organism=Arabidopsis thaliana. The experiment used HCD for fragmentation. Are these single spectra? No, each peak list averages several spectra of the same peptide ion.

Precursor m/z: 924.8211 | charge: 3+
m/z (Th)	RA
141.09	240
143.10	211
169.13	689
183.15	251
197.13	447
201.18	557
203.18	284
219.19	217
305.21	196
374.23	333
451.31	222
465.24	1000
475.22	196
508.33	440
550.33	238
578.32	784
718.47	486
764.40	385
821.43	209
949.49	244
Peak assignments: 451.31: y1 +K[iTRAQ8plex], 508.33: y2 +G, 718.47: y4 +PI, 465.24: b1 +[iTRAQ8plex]-C[Carbamidomethyl], 578.32: b2 +I, 764.40: b3 +W, 821.43: b4 +G, 949.49: b5 +Q, 550.33: a2, 169.13: internal PV-CO, 197.13: internal PV, 475.22: internal PVYD, 305.21: tag ion
Best hit: [iTRAQ8plex]-C[Carbamidomethyl]IWGQGDGSTIPVYDTPIGK[iTRAQ8plex], 90%
Molecular formula: C110[13C]14H194N30[15N]2O37S
Calculated mass: 2771.4414 Da
Share of listed intensity explained: 73%
Residues the ladder does not order: G6-T16, P17-I18